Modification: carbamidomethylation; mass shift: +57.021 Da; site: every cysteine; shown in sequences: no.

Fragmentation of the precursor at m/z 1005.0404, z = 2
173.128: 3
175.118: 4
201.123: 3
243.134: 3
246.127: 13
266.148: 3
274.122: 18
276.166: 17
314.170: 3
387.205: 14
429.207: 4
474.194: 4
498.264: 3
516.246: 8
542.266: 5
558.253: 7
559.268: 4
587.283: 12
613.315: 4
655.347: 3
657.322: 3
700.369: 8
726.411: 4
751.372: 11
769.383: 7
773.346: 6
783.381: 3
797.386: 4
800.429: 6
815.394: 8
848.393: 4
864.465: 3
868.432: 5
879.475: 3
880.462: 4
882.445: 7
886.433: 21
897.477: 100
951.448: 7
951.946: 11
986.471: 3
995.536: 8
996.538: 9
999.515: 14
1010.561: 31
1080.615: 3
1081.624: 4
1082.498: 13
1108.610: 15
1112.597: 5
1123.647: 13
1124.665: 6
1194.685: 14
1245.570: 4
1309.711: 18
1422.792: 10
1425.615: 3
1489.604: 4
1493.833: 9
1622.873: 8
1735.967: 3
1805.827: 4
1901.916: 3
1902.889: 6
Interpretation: CLIEALDAILPPSRPTDK (99%)
Molecular formula: C88H149N23O28S; Theoretical neutral mass: 2008.0663 Da; Backbone bonds with an ion: 10 of 17; Residues whose order the peaks leave open: C1-L2, P12-K18
Fragment matches:
| m/z | ion |
|---|---|
| 800.429 | y(7) |
| 897.477 | y(8) |
| 1010.561 | y(9) |
| 1123.647 | y(10) |
| 1194.685 | y(11) |
| 1309.711 | y(12) |
| 1422.792 | y(13) |
| 1493.833 | y(14) |
| 1622.873 | y(15) |
| 1735.967 | y(16) |
| 274.122 | b(2) |
| 387.205 | b(3) |
| 516.246 | b(4) |
| 587.283 | b(5) |
| 700.369 | b(6) |
| 815.394 | b(7) |
| 886.433 | b(8) |
| 999.515 | b(9) |
| 1112.597 | b(10) |
| 879.475 | y(8)-H2O |
| 797.386 | b(7)-H2O |
| 246.127 | a(2) |
| 243.134 | int(IE) |
| 314.170 | int(IEA) |

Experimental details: The origin of the sample is Nasonia vitripennis. Tissues crushed in liquid nitrogen, lysed in PBS with 0.1% SDS and protease inhibitors; 15 µg short-run SDS-PAGE, single band in-gel reduced, alkylated, trypsin-digested; label-free nanoLC-MS/MS on Q Exactive HF. Cleavage enzyme: trypsin. Data acquired on Q Exactive HF.